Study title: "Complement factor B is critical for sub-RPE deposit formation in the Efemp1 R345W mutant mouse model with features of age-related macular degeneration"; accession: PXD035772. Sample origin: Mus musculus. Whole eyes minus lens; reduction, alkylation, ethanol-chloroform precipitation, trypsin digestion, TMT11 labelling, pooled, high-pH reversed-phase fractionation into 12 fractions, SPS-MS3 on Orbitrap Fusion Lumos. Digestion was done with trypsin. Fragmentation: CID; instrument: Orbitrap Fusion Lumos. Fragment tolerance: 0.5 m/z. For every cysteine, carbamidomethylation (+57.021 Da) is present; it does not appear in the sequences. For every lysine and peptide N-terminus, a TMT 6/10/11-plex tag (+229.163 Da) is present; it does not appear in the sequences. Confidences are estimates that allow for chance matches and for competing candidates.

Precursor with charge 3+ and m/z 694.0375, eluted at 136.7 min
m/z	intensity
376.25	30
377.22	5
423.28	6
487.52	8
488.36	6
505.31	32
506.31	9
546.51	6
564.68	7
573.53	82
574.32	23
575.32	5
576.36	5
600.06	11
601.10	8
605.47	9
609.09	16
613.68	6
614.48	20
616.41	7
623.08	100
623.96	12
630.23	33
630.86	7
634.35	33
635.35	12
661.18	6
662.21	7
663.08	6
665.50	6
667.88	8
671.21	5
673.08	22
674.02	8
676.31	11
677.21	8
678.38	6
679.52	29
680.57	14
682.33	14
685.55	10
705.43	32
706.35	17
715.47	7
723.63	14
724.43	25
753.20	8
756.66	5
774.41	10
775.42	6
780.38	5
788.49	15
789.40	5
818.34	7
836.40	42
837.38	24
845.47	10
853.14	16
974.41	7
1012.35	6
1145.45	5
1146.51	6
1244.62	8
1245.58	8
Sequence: SSAVSLAENGVMAEEK (99%)
Modifications: only the fixed ones
Chemical formula: C82[13C]8H152N20[15N]2O31S
Calculated mass: 2079.0924 Da
Matched intensity: 56%
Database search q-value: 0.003
Species: Mus musculus
Neutral mass: 2079.091 Da
Residues the ladder does not order: S1-L6, E8-G10
Peak assignments:
| m/z | ion |
|---|---|
| 376.25 | y1 |
| 505.31 | y2 |
| 634.35 | y3 |
| 705.43 | y4 |
| 836.40 | y5 |
| 774.41 | b6 |
| 845.47 | b7 |
| 1145.45 | b10 |
| 573.53 | b10++ |
| 1244.62 | b11 |
| 623.08 | b11++ |
| 788.49 | b14++ |
| 853.14 | b15++ |
| 616.41 | y3-H2O |
| 818.34 | y5-H2O |
| 679.52 | b12-H2O++ |
| 377.22 | y1 M+1 |
| 506.31 | y2 M+1 |
| 635.35 | y3 M+1 |
| 706.35 | y4 M+1 |
| 775.42 | b6 M+1 |
| 837.38 | y5 M+1 |